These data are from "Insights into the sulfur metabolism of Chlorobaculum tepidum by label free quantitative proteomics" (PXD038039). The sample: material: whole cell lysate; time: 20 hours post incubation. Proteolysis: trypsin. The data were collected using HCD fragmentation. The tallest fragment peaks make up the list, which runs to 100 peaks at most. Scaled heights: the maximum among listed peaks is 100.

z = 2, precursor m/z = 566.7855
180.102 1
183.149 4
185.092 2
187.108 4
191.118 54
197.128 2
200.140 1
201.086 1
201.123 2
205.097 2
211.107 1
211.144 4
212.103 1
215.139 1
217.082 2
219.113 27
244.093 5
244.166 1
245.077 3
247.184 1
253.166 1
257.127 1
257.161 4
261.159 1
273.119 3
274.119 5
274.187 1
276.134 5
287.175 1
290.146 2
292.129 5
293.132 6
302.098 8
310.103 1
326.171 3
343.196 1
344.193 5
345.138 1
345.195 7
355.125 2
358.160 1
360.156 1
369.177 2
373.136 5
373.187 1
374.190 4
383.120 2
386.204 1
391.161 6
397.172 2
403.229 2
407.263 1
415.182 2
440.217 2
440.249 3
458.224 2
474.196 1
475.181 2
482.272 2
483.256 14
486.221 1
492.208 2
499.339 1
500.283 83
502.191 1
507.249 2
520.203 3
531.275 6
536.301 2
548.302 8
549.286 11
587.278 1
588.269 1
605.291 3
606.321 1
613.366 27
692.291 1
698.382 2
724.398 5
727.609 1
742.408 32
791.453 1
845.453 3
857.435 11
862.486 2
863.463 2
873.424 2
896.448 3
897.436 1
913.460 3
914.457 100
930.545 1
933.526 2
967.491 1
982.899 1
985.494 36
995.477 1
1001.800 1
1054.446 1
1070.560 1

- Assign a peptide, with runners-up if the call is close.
  FAGDEIPLDR (confidence 0.99)

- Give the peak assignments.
  183.149: IP-CO internal | 191.118: a2 | 211.144: IP internal | 217.082: DE-CO internal | 219.113: b2 | 244.093: AGD internal | 245.077: DE internal | 273.119: y2-NH3 | 276.134: b3 | 290.146: y2 | 302.098: GDE internal | 326.171: PLD internal | 358.160: DEI internal | 373.136: AGDE internal | 386.204: y3-NH3 | 391.161: b4 | 403.229: y3 | 415.182: GDEI internal | 482.272: y4-H2O | 483.256: y4-NH3 | 492.208: a5 | 500.283: y4 | 502.191: b5-H2O | 520.203: b5 | 613.366: y5 | 724.398: y6-H2O | 742.408: y6 | 857.435: y7 | 896.448: y8-H2O | 897.436: y8-NH3 | 914.457: y8 | 967.491: y9-H2O | 985.494: y9

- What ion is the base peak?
  The ion y8 gives the peak at m/z 914.457; it corresponds to the last 8 residues (GDEIPLDR), charge 1+.

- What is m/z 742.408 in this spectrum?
  The peak at m/z 742.408 is assigned to y6, which represents the last 6 residues (EIPLDR), charge 1+.